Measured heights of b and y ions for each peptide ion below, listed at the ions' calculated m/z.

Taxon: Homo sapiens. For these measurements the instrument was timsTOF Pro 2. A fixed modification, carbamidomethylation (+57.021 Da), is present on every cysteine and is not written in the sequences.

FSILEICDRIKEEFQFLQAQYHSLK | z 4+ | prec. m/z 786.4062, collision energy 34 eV
423.73;86 = y7++
484.29;88 = y4
487.76;81 = y8++
544.30;56 = y9++
624.33;100 = b10++
647.35;60 = y5
755.40;77 = y12++
775.41;34 = y6
846.45;82 = y7
884.44;38 = y14++
1028.51;70 = b16++
1234.66;62 = y10

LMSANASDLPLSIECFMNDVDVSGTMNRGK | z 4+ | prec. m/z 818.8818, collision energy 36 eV
245.13;28 = b2
332.16;25 = b3
425.71;38 = y8++
475.25;32 = y9++
517.24;18 = b5
532.76;34 = y10++
582.30;31 = y11++
588.28;16 = b6
605.32;36 = y5
675.31;32 = b7
696.83;37 = y13++
762.35;25 = y14++
763.39;8 = y7
790.34;67 = b8
835.88;34 = y15++
850.42;35 = y8
903.42;80 = b9
915.90;71 = y16++
949.49;3 = y9
980.42;100 = y17++
1000.48;13 = b10
1036.96;18 = y18++
1064.52;28 = y10
1080.48;50 = y19++
1113.56;18 = b11
1137.02;25 = y20++
1163.58;20 = y11
1185.55;39 = y21++
1200.59;18 = b12
1278.61;11 = y12
1313.68;3 = b13
1343.12;47 = y24++
1514.69;23 = y28++
1523.69;14 = y14

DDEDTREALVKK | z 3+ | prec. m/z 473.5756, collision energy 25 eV
431.16;74 = b7++
472.80;96 = y8++
487.36;77 = y4
530.31;70 = y9++
558.40;41 = y5
594.83;50 = y10++
652.35;100 = y11++
843.54;44 = y7
1045.44;48 = b9

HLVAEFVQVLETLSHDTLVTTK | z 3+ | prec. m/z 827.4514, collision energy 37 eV
251.15;20 = b2
349.21;40 = y3
350.22;34 = b3
462.75;65 = b8++
501.27;52 = y9++
512.28;93 = b9++
550.30;41 = b5
608.33;72 = y11++
662.41;49 = y6
697.37;30 = b6
796.44;66 = b7
852.46;50 = b15++
924.49;28 = b8
960.50;79 = b17++
1001.53;47 = y9
1017.04;100 = b18++
1023.56;17 = b9
1030.55;57 = y18++
1066.07;62 = y19++
1066.57;35 = b19++
1114.61;55 = y10
1115.60;92 = y20++
1117.10;45 = b20++
1167.62;66 = b21++
1215.66;15 = y11
1265.69;31 = b11

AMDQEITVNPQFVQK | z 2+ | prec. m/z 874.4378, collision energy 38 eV
374.24;52 = y3
446.17;64 = b4
521.31;79 = y4
575.21;53 = b5
688.30;47 = b6
746.42;100 = y6
789.34;31 = b7
860.46;26 = y7
888.41;49 = b8
959.53;66 = y8
1002.46;56 = b9
1060.58;65 = y9
1173.66;28 = y10
1302.71;47 = y11
1473.70;17 = b13
1601.76;31 = b14

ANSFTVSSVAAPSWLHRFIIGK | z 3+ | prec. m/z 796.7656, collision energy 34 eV
273.12;6 = b3
317.22;36 = y3
521.24;20 = b5
620.30;51 = b6
677.39;33 = y11++
707.34;19 = b7
712.91;81 = y12++
733.47;14 = y6
748.43;27 = y13++
797.96;51 = y14++
841.48;42 = y15++
885.00;100 = y16++
906.46;25 = b17++
934.53;51 = y17++
964.47;18 = b10
985.05;83 = y18++
1035.51;20 = b11
1036.54;21 = b19++
1058.59;8 = y19++
1093.08;25 = b20++
1102.10;29 = y20++
1256.73;31 = y10
1353.78;9 = y11
1424.82;11 = y12

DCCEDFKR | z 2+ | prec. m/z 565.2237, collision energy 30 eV
276.06;72 = b2
303.21;100 = y2
436.10;81 = b3
450.28;82 = y3
565.31;80 = y4
680.17;38 = b5
694.35;42 = y5
827.23;40 = b6
854.38;84 = y6

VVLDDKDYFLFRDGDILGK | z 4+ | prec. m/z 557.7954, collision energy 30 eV
317.22;77 = y3
430.30;66 = y4
510.78;62 = y9++
545.33;73 = y5
567.32;86 = y10++
640.85;92 = y11++
678.35;78 = b11++
717.38;38 = y7
722.39;56 = y12++
779.90;76 = y13++
843.95;100 = y14++
873.48;43 = y8
901.46;27 = y15++
948.47;36 = b8
958.97;91 = y16++
1020.55;19 = y9
1133.63;34 = y10

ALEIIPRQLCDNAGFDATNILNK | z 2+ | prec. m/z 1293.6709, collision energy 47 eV
427.26;70 = b4
540.34;58 = b5
601.37;51 = y5
702.41;60 = y6
773.45;100 = y7
793.49;23 = b7
888.48;45 = y8
1163.61;27 = y11
1277.65;52 = y12
1309.69;50 = b11
1423.74;41 = b12
1494.77;8 = b13

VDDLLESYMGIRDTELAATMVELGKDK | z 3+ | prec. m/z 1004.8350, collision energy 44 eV
330.13;34 = b3
443.21;46 = b4
447.26;47 = y4
556.30;70 = b5
560.34;46 = y5
581.81;100 = y11++
638.35;59 = y12++
685.34;48 = b6
689.38;60 = y6
754.36;42 = b13++
788.45;36 = y7
869.40;66 = b15++
919.49;36 = y8
935.44;25 = b8
974.01;67 = y18++
996.98;42 = b18++
1020.54;51 = y9
1047.51;51 = b19++
1091.58;13 = y10
1162.61;45 = y11
1164.58;81 = y21++
1229.10;47 = y22++
1236.58;60 = b11
1285.65;63 = y23++
1392.68;30 = b12

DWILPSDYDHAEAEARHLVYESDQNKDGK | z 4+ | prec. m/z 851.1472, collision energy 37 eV
302.11;88 = b2
415.20;100 = b3
446.21;51 = y8++
528.28;47 = b4
880.44;43 = y15++
1080.52;48 = y19++
1183.52;30 = y10

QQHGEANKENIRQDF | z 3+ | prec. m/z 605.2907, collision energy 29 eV
565.27;47 = y4
678.36;93 = y5
703.35;44 = b12++
710.84;100 = y12++
779.37;84 = y13++
792.40;74 = y6
893.42;52 = b8
1049.54;32 = y8